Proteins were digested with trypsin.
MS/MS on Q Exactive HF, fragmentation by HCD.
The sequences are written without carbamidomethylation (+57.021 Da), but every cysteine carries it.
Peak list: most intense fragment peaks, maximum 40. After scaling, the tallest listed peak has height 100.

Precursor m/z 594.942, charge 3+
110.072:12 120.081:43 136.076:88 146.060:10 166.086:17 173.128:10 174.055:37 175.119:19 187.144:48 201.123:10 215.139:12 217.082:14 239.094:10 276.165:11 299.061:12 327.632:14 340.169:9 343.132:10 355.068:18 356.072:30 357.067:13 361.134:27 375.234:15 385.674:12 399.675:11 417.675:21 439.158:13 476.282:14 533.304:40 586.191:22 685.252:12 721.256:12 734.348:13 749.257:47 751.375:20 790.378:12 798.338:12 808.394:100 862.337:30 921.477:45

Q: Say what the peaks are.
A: y1 +R = 175.119, y2 +T = 276.165, y3 +V = 375.234, y4 +T = 476.282, y5 +G = 533.304, y6 +W[Dioxidation] = 751.375, y7 +G = 808.394, y8 +L = 921.477, b4 = 439.158, b5 +M[Oxidation] = 586.191, b6 +Y = 749.257, b7 +L = 862.337, y6-NH3 = 734.348, y7-H2O = 790.378, b6-CH4SO = 685.252, b7-CH4SO = 798.338, a6 = 721.256, int(TV-CO) = 173.128, int(TV) = 201.123, immonium H = 110.072, immonium Y = 136.076

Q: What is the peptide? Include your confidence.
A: GDHEM[Oxidation]YLLGW[Dioxidation]GTVTR 0.90

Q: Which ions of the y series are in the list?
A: y1, y2, y3, y4, y5, y6, y7 and y8.

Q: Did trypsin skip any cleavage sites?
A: No site was missed.

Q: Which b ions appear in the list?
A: b4, b5, b6 and b7.

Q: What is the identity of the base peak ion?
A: That peak, m/z 808.394, is y7: the last 7 residues (GWGTVTR), charge 1+.